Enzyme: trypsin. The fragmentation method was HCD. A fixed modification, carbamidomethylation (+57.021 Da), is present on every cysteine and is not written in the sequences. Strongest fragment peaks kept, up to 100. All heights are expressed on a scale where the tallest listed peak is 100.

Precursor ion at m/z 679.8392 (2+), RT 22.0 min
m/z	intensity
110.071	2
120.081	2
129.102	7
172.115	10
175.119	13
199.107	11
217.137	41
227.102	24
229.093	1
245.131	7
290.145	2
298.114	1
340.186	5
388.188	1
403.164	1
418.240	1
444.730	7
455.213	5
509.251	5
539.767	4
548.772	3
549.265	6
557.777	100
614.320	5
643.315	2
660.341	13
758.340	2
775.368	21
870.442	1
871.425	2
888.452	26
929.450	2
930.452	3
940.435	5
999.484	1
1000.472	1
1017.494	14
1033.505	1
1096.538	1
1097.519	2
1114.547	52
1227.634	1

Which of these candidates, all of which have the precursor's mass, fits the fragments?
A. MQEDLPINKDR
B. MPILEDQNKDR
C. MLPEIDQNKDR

C: MLPEIDQNKDR. Count of matched b and y ions: 5 for A, 10 for B and 15 for C.

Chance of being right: 99%
Ions assigned:
175.119  y1
199.107  int PE-CO
217.137  a2
227.102  int PE
245.131  b2
290.145  y2
340.186  int LPE
388.188  y6++
418.240  y3
444.730  y7++
455.213  int PEID
509.251  y8++
548.772  y9-H2O++
549.265  y9-NH3++
557.777  y9++
614.320  y10++
643.315  y5-NH3
660.341  y5
758.340  y6-NH3
775.368  y6
870.442  y7-H2O
871.425  y7-NH3
888.452  y7
999.484  y8-H2O
1000.472  y8-NH3
1017.494  y8
1096.538  y9-H2O
1097.519  y9-NH3
1114.547  y9
1227.634  y10